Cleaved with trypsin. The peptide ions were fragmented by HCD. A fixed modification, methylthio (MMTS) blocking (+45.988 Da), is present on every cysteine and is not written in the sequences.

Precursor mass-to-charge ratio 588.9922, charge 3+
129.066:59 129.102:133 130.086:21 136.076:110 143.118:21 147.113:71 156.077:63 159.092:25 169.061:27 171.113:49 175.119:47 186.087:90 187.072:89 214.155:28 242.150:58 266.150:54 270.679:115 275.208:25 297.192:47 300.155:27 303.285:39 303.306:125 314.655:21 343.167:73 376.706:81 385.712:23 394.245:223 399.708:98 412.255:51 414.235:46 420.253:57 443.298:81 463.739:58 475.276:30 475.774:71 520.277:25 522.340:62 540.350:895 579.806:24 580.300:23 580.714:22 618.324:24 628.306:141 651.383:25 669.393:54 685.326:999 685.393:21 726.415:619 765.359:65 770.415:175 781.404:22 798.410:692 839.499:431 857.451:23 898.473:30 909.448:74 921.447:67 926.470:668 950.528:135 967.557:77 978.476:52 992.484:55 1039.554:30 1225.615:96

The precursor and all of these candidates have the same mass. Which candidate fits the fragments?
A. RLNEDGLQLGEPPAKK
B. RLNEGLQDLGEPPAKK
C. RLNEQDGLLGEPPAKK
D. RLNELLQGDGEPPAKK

A - RLNEDGLQLGEPPAKK. Counting the matched b and y ions gives 21 for A, 14 for B, 14 for C and 11 for D.

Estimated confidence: 0.99
Identified fragments:
685.326,b6
540.350,y5
798.410,b7
926.470,b8
726.415,y7
839.499,y8
394.245,PPAK internal
770.415,a7
628.306,b5
950.528,y9-NH3
129.102,y1-H2O
270.679,y5^2
399.708,b7^2
1225.615,b11
187.072,GE internal
443.298,y4
967.557,y9
909.448,b8-NH3
343.167,b6^2
147.113,y1
242.150,LQ internal
463.739,b8^2
420.253,y8^2
669.393,y6
266.150,PPA internal
412.255,GLQL internal
171.113,GL internal
297.192,PAK internal
475.276,y9-H2O^2
1039.554,b9
898.473,a8
214.155,LQ-CO internal
169.061,GE-H2O internal
300.155,LGE internal
275.208,y2
651.383,y6-H2O
520.277,b9^2
314.655,b5^2
143.118,GL-CO internal
130.086,y1-NH3